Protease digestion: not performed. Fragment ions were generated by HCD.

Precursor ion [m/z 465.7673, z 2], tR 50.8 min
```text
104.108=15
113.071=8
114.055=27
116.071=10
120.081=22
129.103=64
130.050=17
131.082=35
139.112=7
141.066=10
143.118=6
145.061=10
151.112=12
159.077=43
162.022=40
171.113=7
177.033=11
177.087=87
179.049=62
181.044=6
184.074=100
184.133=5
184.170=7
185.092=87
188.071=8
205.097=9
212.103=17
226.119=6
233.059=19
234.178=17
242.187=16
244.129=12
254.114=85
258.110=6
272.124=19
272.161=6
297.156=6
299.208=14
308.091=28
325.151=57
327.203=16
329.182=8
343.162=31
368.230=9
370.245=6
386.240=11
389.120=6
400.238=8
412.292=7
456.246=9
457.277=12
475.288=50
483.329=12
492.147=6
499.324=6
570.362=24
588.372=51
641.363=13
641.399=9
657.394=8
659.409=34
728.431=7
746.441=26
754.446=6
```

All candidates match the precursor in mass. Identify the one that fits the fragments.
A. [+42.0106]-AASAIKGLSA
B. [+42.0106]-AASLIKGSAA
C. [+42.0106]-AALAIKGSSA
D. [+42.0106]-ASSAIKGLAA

A, which is [+42.0106]-AASAIKGLSA.

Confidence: 99%
Fragment ions: 177.087 -> y2 | 475.288 -> y5 | 588.372 -> y6 | 659.409 -> y7 | 746.441 -> y8 | 114.055 -> b1 | 185.092 -> b2 | 272.124 -> b3 | 343.162 -> b4 | 456.246 -> b5 | 641.363 -> b7 | 754.446 -> b8 | 159.077 -> y2-H2O | 272.161 -> y3-H2O | 329.182 -> y4-H2O | 457.277 -> y5-H2O | 570.362 -> y6-H2O | 641.399 -> y7-H2O | 728.431 -> y8-H2O | 400.238 -> y9-H2O²⁺ | 254.114 -> b3-H2O | 325.151 -> b4-H2O | 244.129 -> a3 | 143.118 -> int. GL-CO | 171.113 -> int. GL | 242.187 -> int. IK | 299.208 -> int. IKG | 370.245 -> int. AIKG | 386.240 -> int. KGLS | 412.292 -> int. IKGL